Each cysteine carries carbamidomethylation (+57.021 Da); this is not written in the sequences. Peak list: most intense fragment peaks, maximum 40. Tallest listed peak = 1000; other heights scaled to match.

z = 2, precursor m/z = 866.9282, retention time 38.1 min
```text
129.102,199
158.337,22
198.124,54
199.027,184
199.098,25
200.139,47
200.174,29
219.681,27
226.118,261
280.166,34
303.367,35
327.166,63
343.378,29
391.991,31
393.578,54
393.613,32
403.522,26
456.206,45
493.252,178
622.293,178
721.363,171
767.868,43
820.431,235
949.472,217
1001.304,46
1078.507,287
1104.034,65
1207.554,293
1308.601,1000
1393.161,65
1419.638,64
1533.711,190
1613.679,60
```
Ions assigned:
- y11, 1308.60
- y10, 1207.55
- y9, 1078.51
- int PQ, 226.12
- y7, 820.43
- y8, 949.47
- y13, 1533.71
- y4, 493.25
- y5, 622.29
- y6, 721.36
- y12-17, 1419.64
- int PQT, 327.17
- int PQ-28, 198.12
- b2, 200.14
- int PQTE, 456.21
- b3-17, 280.17
Candidates, best first: {"AKPQTEEEVVEGFNR": 0.99}
PTMs: none | Cleavages seen: 9 of 14 | Observed mass: 1731.842 Da

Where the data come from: Material from Schistosoma mansoni was analysed. Recorded for this sample: material: esophageal fragment of adult worm; time: adult, 45 days after mouse infection. The proteins underwent trypsin digestion. Instrument for these spectra: Q Exactive HF.